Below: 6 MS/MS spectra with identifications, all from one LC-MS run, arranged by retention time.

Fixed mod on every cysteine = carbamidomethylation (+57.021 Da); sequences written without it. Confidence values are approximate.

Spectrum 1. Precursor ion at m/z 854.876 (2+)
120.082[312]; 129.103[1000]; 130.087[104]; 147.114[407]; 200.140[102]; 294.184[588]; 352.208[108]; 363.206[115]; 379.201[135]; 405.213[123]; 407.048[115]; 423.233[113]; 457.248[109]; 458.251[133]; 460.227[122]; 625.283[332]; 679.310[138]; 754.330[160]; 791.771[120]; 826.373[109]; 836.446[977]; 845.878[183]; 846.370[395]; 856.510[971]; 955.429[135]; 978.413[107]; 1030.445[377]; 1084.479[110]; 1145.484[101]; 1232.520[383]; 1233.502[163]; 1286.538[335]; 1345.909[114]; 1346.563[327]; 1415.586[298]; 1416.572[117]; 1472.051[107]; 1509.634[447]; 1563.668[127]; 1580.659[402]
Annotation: 120.082 F immonium | 129.103 y1-H2O | 130.087 y1-NH3 | 147.114 y1 | 200.140 b2 | 294.184 y2 | 363.206 b3 | 405.213 y3-H2O | 423.233 y3 | 460.227 b4-NH3 | 625.283 y5 | 679.310 b6 | 754.330 y6 | 826.373 b7 | 845.878 prec-H2O++ | 846.370 prec-NH3++ | 955.429 b8 | 1030.445 y8 | 1084.479 b9 | 1145.484 y9 | 1232.520 y10 | 1286.538 b11 | 1346.563 y11 | 1415.586 b12 | 1509.634 y12 | 1580.659 y13
Possible sequences:
#1 KAYNSDFEESDEFK | almost certain
Mods: none
Formula: C75H105N17O29
Calculated mass: 1707.7264 Da
Cleavages seen: 12 of 13
Protein: BMP/retinoic acid-inducible neural-specific protein 3 (BRINP3, Q76B58)
Residues whose order the peaks leave open: S10-D11

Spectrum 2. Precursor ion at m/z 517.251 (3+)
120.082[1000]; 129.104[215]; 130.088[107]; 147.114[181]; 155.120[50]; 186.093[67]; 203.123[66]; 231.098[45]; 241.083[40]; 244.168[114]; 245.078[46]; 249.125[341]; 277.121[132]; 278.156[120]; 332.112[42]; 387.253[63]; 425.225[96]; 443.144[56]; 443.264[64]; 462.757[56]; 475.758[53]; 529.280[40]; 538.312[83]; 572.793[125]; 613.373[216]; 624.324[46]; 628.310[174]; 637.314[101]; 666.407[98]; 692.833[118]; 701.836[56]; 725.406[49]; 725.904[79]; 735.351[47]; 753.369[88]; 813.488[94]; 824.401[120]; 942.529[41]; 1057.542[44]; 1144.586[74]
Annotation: 120.082 F immonium | 129.104 y1-H2O | 130.088 y1-NH3 | 147.114 y1 | 245.078 internal-DE | 249.125 a2 | 277.121 b2 | 278.156 y2 | 332.112 internal-ESD | 425.225 y3 | 462.757 y7-H2O++ | 529.280 y8++ | 538.312 y4 | 572.793 y9++ | 628.310 y10-H2O++ | 637.314 y10++ | 666.407 y5 | 692.833 y11-H2O++ | 701.836 y11++ | 813.488 y6 | 942.529 y7 | 1057.542 y8 | 1144.586 y9
Possible sequences:
#1 FEESDEFKLFMK | almost certain
Mods: none
Formula: C72H104N14O22S
Calculated mass: 1548.7170 Da
Cleavages seen: 11 of 11
Protein: BMP/retinoic acid-inducible neural-specific protein 3 (BRINP3, Q76B58)
Residues whose order the peaks leave open: none

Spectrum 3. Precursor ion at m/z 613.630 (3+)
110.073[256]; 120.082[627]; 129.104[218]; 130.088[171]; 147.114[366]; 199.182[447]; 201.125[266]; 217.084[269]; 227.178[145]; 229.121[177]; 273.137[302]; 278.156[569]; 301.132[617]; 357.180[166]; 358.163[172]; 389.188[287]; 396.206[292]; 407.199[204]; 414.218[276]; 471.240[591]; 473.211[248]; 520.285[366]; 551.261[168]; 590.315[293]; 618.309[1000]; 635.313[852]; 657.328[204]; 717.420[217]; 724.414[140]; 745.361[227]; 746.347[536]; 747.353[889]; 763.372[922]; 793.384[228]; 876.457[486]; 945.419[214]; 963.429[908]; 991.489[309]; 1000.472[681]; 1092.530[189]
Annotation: 110.073 H immonium | 120.082 F immonium | 129.104 y1-H2O | 130.088 y1-NH3 | 147.114 y1 | 201.125 internal-DL-CO | 217.084 internal-TD | 229.121 internal-DL | 273.137 a2 | 278.156 y2 | 301.132 b2 | 357.180 internal-DLQ | 358.163 internal-DLE | 389.188 y3-H2O | 396.206 b3-H2O | 407.199 y3 | 414.218 b3 | 471.240 b4 | 473.211 b8-H2O++ | 520.285 y4 | 590.315 a5 | 618.309 b5 | 635.313 y5 | 745.361 y6-H2O | 746.347 y6-NH3 | 747.353 b6 | 763.372 y6 | 876.457 y7 | 945.419 b8-H2O | 963.429 b8 | 991.489 y8 | 1092.530 y9
Possible sequences:
#1 HYIGFETDLQDLEMK | almost certain
Mods: none
Formula: C82H123N19O27S
Calculated mass: 1837.8557 Da
Cleavages seen: 13 of 14
Protein: BMP/retinoic acid-inducible neural-specific protein 3 (BRINP3, Q76B58)
Residues whose order the peaks leave open: H1-Y2

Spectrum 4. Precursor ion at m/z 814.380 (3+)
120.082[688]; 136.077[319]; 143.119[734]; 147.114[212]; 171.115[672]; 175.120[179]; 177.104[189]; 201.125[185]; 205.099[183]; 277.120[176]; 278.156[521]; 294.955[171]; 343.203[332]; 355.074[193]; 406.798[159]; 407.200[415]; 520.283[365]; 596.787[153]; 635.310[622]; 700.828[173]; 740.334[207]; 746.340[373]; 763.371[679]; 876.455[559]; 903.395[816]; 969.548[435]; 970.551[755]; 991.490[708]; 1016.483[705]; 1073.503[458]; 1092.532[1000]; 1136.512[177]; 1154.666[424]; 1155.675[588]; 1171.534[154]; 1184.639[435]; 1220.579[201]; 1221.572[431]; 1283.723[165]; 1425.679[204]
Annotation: 120.082 F immonium | 136.077 Y immonium | 143.119 a2 | 147.114 y1 | 171.115 b2 | 177.104 internal-GF-CO | 205.099 internal-GF | 277.120 internal-FE | 278.156 y2 | 407.200 y3 | 520.283 y4 | 635.310 y5 | 740.334 b7 | 746.340 y6-NH3 | 763.371 y6 | 876.455 y7 | 903.395 b8 | 991.490 y8 | 1016.483 b9 | 1073.503 b10 | 1092.532 y9 | 1171.534 y20++ | 1220.579 b11 | 1221.572 y10 | 1425.679 y12
Possible sequences:
#1 VAESTDHYIGFETDLQDLEMK | highly likely
Mods: none
Formula: C106H161N25O39S
Calculated mass: 2440.1104 Da
Cleavages seen: 16 of 20
Protein: BMP/retinoic acid-inducible neural-specific protein 3 (BRINP3, Q76B58)
Residues whose order the peaks leave open: E3-H7

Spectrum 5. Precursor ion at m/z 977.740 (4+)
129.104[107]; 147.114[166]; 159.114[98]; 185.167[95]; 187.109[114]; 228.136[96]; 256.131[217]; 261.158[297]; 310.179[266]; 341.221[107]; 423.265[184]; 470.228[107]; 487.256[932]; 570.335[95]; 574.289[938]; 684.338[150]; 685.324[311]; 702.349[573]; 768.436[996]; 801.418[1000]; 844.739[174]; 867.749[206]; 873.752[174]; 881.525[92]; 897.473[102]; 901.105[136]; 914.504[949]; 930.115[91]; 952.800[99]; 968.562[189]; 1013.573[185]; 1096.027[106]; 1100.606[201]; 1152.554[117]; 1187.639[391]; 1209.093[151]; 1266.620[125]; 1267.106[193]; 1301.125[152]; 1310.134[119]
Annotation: 129.104 y1-H2O | 147.114 y1 | 159.114 internal-SV-CO | 187.109 internal-SV | 228.136 internal-NL | 256.131 internal-TGP | 261.158 y2 | 341.221 internal-LVQ | 470.228 y4-NH3 | 487.256 y4 | 574.289 y5 | 684.338 y6-H2O | 685.324 y6-NH3 | 702.349 y6 | 768.436 b16-H2O++ | 801.418 y7 | 897.473 y8-NH3 | 914.504 y8 | 1013.573 y9 | 1100.606 y10 | 1187.639 y11
Possible sequences:
#1 ATGAIKVTETRTGPLGCSNYDNLDSVSSVLVQSPENK | highly likely
Mods: only the fixed ones
Formula: C164H271N47O61S
Calculated mass: 3906.9269 Da
Cleavages seen: 10 of 36
Protein: BMP/retinoic acid-inducible neural-specific protein 2 (BRINP2, Q9C0B6)
Residues whose order the peaks leave open: A1-V26, P34-E35

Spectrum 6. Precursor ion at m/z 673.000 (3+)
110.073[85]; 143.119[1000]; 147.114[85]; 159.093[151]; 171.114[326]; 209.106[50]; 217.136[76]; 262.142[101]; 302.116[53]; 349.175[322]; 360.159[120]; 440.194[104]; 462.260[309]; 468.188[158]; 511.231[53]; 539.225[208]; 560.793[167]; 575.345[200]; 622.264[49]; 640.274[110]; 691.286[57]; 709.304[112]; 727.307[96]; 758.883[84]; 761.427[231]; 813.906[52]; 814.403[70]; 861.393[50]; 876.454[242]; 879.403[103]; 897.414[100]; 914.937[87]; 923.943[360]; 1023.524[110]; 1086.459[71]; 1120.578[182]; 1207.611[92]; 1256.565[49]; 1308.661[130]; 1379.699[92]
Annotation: 110.073 H immonium | 143.119 a2 | 147.114 y1 | 159.093 W immonium | 171.114 b2 | 209.106 internal-HA | 262.142 y2 | 302.116 internal-DW | 349.175 y3 | 360.159 internal-PFD | 462.260 y4 | 468.188 internal-SDQH | 560.793 y9++ | 575.345 y5 | 758.883 y13++ | 761.427 y6 | 813.906 y14-H2O++ | 814.403 y14-NH3++ | 876.454 y7 | 879.403 b9-H2O | 897.414 b9 | 914.937 y16-H2O++ | 923.943 y16++ | 1023.524 y8 | 1120.578 y9 | 1207.611 y10 | 1256.565 b12 | 1308.661 y11 | 1379.699 y12
Possible sequences:
#1 AVSDQHATSPFDWLLSDK | almost certain
Mods: none
Formula: C90H133N23O30
Calculated mass: 2015.9589 Da
Cleavages seen: 14 of 17
Protein: BMP/retinoic acid-inducible neural-specific protein 3 (BRINP3, Q76B58)
Residues whose order the peaks leave open: A1-V2, S3-Q5

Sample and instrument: The sample derives from Homo sapiens. Fragmentation mode: HCD.